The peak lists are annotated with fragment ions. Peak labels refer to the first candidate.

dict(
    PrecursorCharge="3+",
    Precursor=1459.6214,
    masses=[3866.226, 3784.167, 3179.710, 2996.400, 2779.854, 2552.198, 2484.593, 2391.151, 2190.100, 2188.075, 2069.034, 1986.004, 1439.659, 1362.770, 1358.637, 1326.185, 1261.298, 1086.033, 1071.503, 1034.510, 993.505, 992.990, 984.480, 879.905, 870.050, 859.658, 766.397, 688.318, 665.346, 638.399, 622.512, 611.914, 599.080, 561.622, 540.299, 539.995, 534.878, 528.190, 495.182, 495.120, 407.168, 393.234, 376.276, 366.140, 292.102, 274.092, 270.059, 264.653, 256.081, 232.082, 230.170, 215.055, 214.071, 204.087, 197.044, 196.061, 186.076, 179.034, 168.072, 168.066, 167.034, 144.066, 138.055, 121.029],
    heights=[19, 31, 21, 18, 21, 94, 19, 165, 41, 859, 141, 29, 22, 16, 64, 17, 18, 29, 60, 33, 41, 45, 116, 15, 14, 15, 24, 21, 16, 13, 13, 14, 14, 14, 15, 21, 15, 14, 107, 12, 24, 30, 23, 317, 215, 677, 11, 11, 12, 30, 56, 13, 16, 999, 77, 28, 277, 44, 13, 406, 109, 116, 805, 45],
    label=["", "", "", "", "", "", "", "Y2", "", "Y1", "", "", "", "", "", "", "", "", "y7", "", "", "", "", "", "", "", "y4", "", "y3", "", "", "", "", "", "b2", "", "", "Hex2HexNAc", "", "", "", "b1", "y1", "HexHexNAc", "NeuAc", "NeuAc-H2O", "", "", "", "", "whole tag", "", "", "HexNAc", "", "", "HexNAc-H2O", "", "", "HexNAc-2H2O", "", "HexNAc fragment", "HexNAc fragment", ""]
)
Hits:
- [+229.1629]-YFFNLSSMTC[+57.0215]EK[+229.1629] carrying about 2392 Da of N-glycan of unsettled composition, probable
Measured neutral mass: 4375.842 Da

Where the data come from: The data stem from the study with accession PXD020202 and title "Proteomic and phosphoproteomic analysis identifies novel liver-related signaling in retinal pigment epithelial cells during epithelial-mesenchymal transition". The sample derives from Homo sapiens. Experimental condition: strain: hiPSC-derived retinal pigment epithelium (from IMR-90 fibroblast iPSCs); material: cells. The enzyme used for digestion was trypsin. Mass spectrometer used: Q Exactive. Note that fragments of known charge are reported as if singly charged.